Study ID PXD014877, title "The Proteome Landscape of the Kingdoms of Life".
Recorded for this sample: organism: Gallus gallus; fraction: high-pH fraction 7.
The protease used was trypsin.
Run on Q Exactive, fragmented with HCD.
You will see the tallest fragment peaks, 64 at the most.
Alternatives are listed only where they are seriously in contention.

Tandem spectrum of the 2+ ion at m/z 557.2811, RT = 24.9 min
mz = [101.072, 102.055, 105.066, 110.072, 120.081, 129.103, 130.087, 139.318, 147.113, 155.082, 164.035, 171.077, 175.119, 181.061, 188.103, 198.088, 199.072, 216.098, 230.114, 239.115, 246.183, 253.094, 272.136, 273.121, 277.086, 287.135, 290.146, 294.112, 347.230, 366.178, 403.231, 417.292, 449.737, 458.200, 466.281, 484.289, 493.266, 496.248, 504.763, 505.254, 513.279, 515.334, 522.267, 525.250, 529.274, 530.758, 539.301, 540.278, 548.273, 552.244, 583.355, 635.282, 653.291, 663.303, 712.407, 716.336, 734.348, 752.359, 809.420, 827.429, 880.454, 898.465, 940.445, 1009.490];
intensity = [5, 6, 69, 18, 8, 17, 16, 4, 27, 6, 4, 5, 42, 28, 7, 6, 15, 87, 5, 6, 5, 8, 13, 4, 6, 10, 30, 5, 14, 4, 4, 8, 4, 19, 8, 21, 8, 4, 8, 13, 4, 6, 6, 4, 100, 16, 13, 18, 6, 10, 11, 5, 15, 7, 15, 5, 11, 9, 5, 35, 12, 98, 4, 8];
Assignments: 147.113 y1, 246.183 y2, 347.230 y3, 484.289 y4, 583.355 y5, 712.407 y6, 827.429 y7, 898.465 y8, 449.737 y8++, 216.098 b2, 287.135 b3, 129.103 y1-H2O, 130.087 y1-NH3, 466.281 y4-H2O, 809.420 y7-H2O, 880.454 y8-H2O, 1009.490 y9-NH3, 504.763 y9-H2O++, 505.254 y9-NH3++, 198.088 b2-H2O, 199.072 b2-NH3, 188.103 a2, 548.273 precursor-H2O++, 239.115 int. HT, 366.178 int. EVH, 101.072 immonium Q, 102.055 immonium E, 110.072 immonium H
Likeliest peptide: SQADEVHTVK
Est. probability: 99%
Chemical formula: C46H76N14O18
Precursor mass error: +1.3 ppm
Share of listed intensity explained: 49%
Cleavages seen: 8 of 9
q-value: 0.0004
Source protein: Nuclear receptor coactivator 7 (NCOA7, Q5ZMS4)
Protein's organism: Gallus gallus
Neutral mass: 1112.548 Da
Residues the ladder does not order: S1-Q2